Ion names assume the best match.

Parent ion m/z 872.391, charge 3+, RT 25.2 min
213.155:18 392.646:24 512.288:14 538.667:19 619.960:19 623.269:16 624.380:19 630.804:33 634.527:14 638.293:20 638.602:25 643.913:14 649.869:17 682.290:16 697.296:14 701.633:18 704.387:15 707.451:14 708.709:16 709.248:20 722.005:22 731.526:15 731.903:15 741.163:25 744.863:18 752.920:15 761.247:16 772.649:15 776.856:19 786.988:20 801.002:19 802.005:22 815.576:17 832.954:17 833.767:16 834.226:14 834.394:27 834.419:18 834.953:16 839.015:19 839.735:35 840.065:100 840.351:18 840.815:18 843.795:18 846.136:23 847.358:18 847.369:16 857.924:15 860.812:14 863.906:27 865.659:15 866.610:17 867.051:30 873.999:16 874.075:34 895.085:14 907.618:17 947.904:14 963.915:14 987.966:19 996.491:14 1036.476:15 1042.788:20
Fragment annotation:
  630.804 y10 2+
  624.380 b6-H3PO4
  839.735 prec-H3PO4 3+
  840.065 prec-H3PO4 3+ 13C
Putative peptide: LVNTT(ph)IT(ph)PEPEPKPQPNS(ph)REK
Estimated probability: 0.20
Next best: LVNT(ph)TIT(ph)PEPEPKPQPNS(ph)REK, probability 0.15; LVNT(ph)T(ph)IT(ph)PEPEPKPQPNSREK, probability 0.10; something unlisted, probability 0.55
The fragments leave the site open.

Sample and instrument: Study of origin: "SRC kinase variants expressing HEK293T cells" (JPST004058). The specimen is from Homo sapiens. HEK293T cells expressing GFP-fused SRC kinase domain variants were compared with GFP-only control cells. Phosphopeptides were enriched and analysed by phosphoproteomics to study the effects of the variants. Sample details: strain: HEK293T; material: cell lysate; extract: TiO2 phosphopeptide enrichment; genotype: GFP only (control). Digestion enzyme: trypsin.